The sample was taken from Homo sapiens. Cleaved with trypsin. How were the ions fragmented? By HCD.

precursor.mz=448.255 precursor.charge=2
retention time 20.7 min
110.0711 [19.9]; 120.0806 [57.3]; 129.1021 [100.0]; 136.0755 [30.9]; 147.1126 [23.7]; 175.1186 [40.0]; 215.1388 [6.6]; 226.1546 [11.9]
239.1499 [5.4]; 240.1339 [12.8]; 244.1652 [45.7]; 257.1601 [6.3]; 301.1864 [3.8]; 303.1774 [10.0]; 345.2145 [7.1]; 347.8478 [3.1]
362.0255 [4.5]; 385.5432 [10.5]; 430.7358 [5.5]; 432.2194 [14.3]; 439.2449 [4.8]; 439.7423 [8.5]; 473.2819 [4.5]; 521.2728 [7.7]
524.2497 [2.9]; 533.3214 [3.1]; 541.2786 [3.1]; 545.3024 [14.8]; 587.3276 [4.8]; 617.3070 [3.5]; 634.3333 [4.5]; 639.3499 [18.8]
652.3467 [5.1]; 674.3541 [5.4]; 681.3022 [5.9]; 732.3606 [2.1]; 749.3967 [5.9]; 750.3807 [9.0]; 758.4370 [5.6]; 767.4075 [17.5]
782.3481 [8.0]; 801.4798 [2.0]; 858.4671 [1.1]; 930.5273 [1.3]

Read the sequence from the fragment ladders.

The precursor ion at m/z 448.255 carries charge 2+, so its neutral mass is 894.495 Da.

y ladder from the C-terminus, baseline water + proton = 19.018:
y1 147.1126: +128.0948 = K
y2 244.1652: +97.0526 = P
y3 345.2145: +101.0493 = T
y5 639.3499: +294.1354 = a gap consistent with F + F
y6 767.4075: +128.0576 = Q
Subtract the last y ion from the whole peptide (MH+): 128.10 = K

b ladder from the N-terminus, baseline proton = 1.007:
b2 257.1601: +256.1528 = possibly K + Q
b 652.3467: +395.1866 = an unassigned stretch
b 749.3967: +97.0500 = P
From: last b ion; to: whole peptide (MH+ - H2O); difference: 128.10 = K

These singly charged ions give only part of the sequence: KQ<294.1354>TPK.

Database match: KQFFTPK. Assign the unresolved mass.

294.1354 = FF (calculated 294.137)
Calculated mass 894.496 Da; observed 894.495 Da.

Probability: 0.99
Labelled peaks: 120.0806 -> imm F, 129.1021 -> y1-18, 147.1126 -> y1, 226.1546 -> y2-18, 239.1499 -> b2-18, 240.1339 -> b2-17, 244.1652 -> y2, 257.1601 -> b2, 345.2145 -> y3, 439.2449 -> prec-18^2+, 439.7423 -> prec-17^2+, 524.2497 -> internal-QFFT, 634.3333 -> b5-18, 639.3499 -> y5, 652.3467 -> b5, 749.3967 -> b6, 750.3807 -> y6-17, 767.4075 -> y6